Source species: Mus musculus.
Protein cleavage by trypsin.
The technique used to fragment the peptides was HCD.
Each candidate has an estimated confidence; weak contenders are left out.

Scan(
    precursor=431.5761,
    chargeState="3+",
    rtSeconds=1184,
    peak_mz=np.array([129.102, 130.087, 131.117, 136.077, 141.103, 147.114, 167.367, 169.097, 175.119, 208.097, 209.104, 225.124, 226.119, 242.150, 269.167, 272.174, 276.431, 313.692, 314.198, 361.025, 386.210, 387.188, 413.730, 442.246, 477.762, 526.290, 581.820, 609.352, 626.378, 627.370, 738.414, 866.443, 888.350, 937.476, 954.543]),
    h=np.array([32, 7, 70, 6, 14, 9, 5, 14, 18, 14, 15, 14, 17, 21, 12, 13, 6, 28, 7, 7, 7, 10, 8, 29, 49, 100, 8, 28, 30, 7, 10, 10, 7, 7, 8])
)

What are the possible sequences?
LQPAGAEPTRPR
Probability: 0.99

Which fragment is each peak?
- 526.290: y10++
- 477.762: y9++
- 626.378: y5+
- 442.246: y8++
- 313.692: y5++
- 609.352: y5-NH3+
- 242.150: b2+
- 175.119: y1+
- 226.119: int QP
- 141.103: int PA-CO
- 169.097: int PA
- 225.124: b2-NH3+
- 272.174: y2+
- 866.443: y8-NH3+
- 413.730: y7++
- 937.476: y9-NH3+

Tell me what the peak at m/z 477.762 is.
What appears at m/z 477.762 is y9++, namely the last 9 residues (AGAEPTRPR), charge 2+.

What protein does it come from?
Elongin-A (Eloa, Q8CB77), residues 461 to 472.

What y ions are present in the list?
y1, y2, y5, y7, y8, y9 and y10.